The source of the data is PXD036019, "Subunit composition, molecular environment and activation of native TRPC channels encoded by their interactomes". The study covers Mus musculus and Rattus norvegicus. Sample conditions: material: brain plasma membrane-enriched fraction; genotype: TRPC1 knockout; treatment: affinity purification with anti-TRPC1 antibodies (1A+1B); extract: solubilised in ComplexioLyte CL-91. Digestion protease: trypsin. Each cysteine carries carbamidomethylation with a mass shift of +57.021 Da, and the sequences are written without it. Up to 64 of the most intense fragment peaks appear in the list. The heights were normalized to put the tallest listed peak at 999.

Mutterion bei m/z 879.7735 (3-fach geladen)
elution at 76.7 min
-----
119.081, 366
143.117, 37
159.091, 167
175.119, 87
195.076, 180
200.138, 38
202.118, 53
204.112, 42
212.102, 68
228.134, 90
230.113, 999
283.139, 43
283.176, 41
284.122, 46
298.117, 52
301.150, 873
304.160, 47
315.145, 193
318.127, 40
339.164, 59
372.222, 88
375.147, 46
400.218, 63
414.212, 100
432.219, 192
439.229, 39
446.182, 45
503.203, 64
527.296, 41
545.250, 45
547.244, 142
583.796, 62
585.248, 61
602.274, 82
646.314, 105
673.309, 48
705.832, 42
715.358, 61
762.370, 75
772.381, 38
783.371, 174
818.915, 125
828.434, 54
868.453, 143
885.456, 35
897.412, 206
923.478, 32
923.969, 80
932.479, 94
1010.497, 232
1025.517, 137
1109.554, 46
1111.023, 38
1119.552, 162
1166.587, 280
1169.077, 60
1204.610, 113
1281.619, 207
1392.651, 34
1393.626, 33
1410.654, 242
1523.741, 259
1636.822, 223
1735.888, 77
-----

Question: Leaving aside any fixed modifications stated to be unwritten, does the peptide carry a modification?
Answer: No modification to report.

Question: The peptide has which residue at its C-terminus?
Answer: Arginine, symbol R.

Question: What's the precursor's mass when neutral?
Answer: Result 2636.299 Da; calc: (m/z − 1.00728) × 3.

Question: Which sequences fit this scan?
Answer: TQAVGMWQVLLEDGVLNHVDQER
ID confidence: 0.99

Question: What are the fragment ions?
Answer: 230.113 b2, 301.150 b3, 1166.587 y10, 1523.741 y13, 1410.654 y12, 1010.497 y8, 1636.822 y14, 1281.619 y11, 897.412 y7, 315.145 y5-NH3 2+, 432.219 y3, 783.371 y6, 159.091 immonium W, 1119.552 y19 2+, 868.453 y15 2+, 547.244 y4, 1025.517 y17 2+, 818.915 y14 2+, 1204.610 y21 2+, 646.314 y5, 414.212 y3-H2O, 932.479 y16 2+, 228.134 internal QV, 372.222 a4, 175.119 y1, 923.969 y16-NH3 2+, 1735.888 y15, 762.370 y13 2+, 212.102 b2-H2O, 503.203 internal GMWQ, 400.218 b4, 583.796 y10 2+, 1169.077 y20 2+, 202.118 a2, 304.160 y2, 375.147 internal GMW, 284.122 b3-NH3, 446.182 internal MWQ, 545.250 internal MWQV, 283.139 b3-H2O, 705.832 y12 2+, 527.296 internal WQVL, 318.127 internal MW, 439.229 b5-H2O, 200.138 internal QV-CO, 1392.651 y12-H2O, 1393.626 y12-NH3, 923.478 y16-H2O 2+

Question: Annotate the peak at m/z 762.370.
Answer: The peak at m/z 762.370 belongs to y13 2+, i.e. the last 13 residues (LEDGVLNHVDQER), charge 2+.

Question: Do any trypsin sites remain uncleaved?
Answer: No missed cleavages.